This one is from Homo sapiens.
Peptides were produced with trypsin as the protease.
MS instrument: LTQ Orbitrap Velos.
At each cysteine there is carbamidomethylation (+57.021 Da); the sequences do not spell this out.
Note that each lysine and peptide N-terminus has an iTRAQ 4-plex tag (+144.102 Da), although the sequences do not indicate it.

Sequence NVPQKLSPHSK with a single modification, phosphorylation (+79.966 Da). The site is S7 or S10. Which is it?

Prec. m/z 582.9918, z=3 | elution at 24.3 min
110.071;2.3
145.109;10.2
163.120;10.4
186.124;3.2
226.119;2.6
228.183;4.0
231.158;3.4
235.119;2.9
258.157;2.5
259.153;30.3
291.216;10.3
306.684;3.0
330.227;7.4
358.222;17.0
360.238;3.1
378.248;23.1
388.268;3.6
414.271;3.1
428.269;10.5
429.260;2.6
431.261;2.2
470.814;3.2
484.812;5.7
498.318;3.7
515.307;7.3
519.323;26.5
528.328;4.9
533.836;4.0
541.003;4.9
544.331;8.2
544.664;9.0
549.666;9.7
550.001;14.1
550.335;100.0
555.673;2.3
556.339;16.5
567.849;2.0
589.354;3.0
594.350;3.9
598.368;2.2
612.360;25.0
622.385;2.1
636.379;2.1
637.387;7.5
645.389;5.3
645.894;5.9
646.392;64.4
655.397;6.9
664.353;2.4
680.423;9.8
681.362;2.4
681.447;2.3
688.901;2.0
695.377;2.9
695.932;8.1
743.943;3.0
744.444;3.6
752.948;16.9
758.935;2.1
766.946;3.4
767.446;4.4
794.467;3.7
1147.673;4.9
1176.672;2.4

Position of the modification: S7. Written out: NVPQKLS[Phospho]PHSK. Fits S7, not S10: y2 at 378.248, y3 at 515.307 and y4 at 612.360.

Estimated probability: 0.99
Interpreted peaks: 110.071: H immonium, 145.109: tag ion, 226.119: internal PQ, 231.158: a1, 235.119: internal PH, 258.157: y3++, 259.153: b1, 291.216: y1, 306.684: y4++, 330.227: a2, 358.222: b2, 360.238: y2-H2O, 378.248: y2, 428.269: b5++, 484.812: b6++, 498.318: internal PQK, 515.307: y3, 519.323: b7-H3PO4++, 533.836: y7-H3PO4++, 550.335: p-H3PO4+++, 567.849: b8-H3PO4++, 594.350: y4-H2O, 612.360: y4, 636.379: b9-H3PO4++, 646.392: y9-H3PO4++, 695.377: y9++, 695.932: y10-H3PO4++, 794.467: y6-H3PO4